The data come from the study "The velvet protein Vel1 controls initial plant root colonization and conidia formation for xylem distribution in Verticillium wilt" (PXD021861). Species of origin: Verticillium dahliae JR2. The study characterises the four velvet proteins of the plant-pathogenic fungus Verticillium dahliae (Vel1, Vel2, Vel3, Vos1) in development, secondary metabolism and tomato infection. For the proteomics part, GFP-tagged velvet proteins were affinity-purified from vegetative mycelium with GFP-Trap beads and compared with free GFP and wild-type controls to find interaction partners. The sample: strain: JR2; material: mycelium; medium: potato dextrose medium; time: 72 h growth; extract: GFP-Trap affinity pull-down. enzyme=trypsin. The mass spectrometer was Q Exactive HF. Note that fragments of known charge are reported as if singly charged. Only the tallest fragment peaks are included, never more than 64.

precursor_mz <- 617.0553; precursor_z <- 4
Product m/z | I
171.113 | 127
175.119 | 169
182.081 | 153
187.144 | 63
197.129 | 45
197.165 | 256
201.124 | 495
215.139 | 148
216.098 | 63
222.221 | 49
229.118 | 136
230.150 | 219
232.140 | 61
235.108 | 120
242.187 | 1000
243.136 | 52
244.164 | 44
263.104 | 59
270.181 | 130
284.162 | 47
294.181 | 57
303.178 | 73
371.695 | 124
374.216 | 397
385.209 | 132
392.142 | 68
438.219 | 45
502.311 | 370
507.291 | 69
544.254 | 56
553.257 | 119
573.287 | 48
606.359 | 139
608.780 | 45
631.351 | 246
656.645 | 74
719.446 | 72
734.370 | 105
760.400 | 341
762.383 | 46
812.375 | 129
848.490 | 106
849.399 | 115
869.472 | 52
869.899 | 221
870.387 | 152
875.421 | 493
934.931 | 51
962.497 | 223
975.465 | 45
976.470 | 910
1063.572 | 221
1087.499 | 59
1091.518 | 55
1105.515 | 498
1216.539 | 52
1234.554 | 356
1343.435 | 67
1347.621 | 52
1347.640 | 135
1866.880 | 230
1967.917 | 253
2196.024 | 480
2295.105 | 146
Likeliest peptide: [Carbamidomethyl]-LVDITKDFELEETDEEKAQR
Posterior probability: 80%
Neutral mass: 2464.192 Da
Fragment assignments: 242.187 a_2, 976.470 y_8, 1105.515 y_9, 201.124 internal DI-CO, 875.421 y_7, 2196.024 y_18, 374.216 y_3, 502.311 y_4, 1234.554 y_10, 760.400 y_6, 1967.917 y_16, 631.351 y_5, 1866.880 y_15, 869.899 y_14²⁺, 230.150 internal TK, 175.119 y_1, 215.139 internal IT, 2295.105 y_19, 229.118 internal DI, 1347.640 y_11, 385.209 b_3, 270.181 b_2, 812.375 y_13²⁺, 171.113 b_1, 371.695 y_6-H2O²⁺, 235.108 internal DF-CO, 553.257 y_9²⁺, 656.645 y_16³⁺, 303.178 y_2, 187.144 internal IT-CO, 263.104 internal DF, 1087.499 y_9-H2O, 544.254 y_9-H2O²⁺, 243.136 internal EL, 1216.539 y_10-H2O, 197.129 internal IT-H2O, 608.780 y_10-H2O²⁺, 438.219 y_7²⁺, 975.465 y_16-H2O²⁺